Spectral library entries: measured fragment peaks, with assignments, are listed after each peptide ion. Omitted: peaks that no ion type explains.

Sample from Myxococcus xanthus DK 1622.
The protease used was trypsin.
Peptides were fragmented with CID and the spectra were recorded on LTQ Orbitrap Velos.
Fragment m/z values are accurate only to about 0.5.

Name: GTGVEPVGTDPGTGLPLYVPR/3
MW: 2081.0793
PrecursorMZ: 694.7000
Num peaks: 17
371.30 4 y3
373.01 31 y6++
444.21 9 b5
534.35 11 y4
535.52 4 y4 iso1
585.50 7 y11++
613.33 7 b14++
647.42 6 y5
670.04 31 b15++
722.15 5 y14++
744.49 100 y6
745.44 28 y6 iso1
913.61 4 b10
1225.67 20 b14
1226.67 10 b14 iso1
1338.71 10 b15
1339.73 8 b15 iso1
Assignment confidence: high, 99%